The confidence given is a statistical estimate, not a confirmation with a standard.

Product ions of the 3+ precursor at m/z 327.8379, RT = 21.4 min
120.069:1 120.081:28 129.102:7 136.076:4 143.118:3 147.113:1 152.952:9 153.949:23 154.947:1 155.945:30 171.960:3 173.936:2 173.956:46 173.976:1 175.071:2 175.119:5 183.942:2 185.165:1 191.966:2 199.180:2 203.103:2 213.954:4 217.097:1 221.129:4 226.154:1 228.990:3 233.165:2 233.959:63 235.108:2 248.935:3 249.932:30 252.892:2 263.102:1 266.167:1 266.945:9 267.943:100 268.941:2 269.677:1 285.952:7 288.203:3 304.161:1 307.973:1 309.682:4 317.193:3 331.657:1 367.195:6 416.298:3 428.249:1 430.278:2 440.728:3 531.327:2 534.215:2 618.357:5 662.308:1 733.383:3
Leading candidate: TFDSDKLR
Certainty: very likely, 90%
Theoretical neutral mass: 980.4927 Da; Precursor error: -0.9 ppm; Residues the ladder does not order: none
Annotated peaks: 120.081 [imm. F]; 175.119 [y(1)]; 221.129 [a(2)]; 266.167 [y(4)^2]; 288.203 [y(2)]; 309.682 [y(5)^2]; 367.195 [y(6)^2]; 416.298 [y(3)]; 440.728 [y(7)^2]; 531.327 [y(4)]; 618.357 [y(5)]; 733.383 [y(6)]

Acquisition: Experimental condition: organism: Metallosphaera javensis and Candidatus Micrarchaeota ARM-1; material: whole cells; treatment: co-culture with symbiont ARM-1. Peptides were produced with trypsin as the protease. The peptide ions were fragmented by HCD; the mass spectrometer was Orbitrap Exploris 480.